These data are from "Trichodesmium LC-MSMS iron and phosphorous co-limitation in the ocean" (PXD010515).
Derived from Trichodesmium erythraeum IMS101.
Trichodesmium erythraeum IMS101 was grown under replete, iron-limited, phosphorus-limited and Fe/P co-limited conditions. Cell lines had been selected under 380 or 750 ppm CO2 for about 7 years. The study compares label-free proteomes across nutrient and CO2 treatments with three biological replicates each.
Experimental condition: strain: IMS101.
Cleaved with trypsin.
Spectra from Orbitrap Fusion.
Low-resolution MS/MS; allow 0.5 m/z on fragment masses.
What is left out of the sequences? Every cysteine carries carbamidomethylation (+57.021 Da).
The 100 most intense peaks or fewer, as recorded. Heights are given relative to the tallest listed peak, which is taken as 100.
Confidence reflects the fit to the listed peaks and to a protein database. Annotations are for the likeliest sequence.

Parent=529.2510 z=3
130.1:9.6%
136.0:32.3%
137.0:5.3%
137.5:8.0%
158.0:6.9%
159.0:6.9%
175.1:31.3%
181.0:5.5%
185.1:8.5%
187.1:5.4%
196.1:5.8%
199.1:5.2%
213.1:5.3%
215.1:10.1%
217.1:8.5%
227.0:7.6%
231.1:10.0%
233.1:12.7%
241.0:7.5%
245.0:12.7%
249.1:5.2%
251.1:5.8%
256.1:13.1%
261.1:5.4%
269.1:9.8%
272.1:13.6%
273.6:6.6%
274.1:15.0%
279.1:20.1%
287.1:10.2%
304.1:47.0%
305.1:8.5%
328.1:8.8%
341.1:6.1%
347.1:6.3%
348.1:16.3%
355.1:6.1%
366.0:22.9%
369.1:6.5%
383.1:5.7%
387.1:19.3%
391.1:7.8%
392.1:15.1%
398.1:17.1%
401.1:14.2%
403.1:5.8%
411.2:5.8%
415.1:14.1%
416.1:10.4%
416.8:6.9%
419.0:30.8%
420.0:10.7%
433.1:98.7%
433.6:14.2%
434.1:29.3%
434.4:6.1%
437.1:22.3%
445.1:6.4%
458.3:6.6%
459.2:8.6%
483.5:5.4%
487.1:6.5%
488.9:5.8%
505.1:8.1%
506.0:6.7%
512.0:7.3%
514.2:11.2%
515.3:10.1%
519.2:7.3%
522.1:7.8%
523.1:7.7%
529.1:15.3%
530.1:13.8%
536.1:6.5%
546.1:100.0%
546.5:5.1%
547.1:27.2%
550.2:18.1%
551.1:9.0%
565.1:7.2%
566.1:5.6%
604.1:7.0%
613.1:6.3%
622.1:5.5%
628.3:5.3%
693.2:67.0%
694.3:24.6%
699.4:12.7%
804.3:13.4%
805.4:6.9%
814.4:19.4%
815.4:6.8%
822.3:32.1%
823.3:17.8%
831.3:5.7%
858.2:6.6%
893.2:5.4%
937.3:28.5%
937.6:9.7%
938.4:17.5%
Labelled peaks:
y1 +R: 175.1
y2 +E: 304.1
y3 +E: 433.1
y3 2+: 217.1
y4 +L: 546.1
y5 +F: 693.2
y6 +E: 822.3
y7 +D: 937.3
b2 +YD: 279.1
b3 +S: 366.0
b4 +A: 437.1
b5 +L: 550.2
b8 +VDE: 893.2
y1-NH3: 158.0
y2-NH3: 287.1
y3-H2O: 415.1
y6-H2O: 804.3
b3-H2O: 348.1
b4-H2O: 419.0
a2: 251.1
imm. Y: 136.0
b4-H2O isotope: 420.0
y5 isotope: 694.3
y6-H2O isotope: 805.4
y6 isotope: 823.3
Interpretation: YDSALVDEFLEER [99%]
Modified residues: none | Calculated mass: 1584.7308 Da | Precursor mass error: +0.3 ppm | Explained intensity: 50% | Protein: Trigger factor (tig, Q118P4) | Taxon: Trichodesmium erythraeum | Precursor neutral mass: 1584.731 Da | Stretches of unproven order: Y1-D2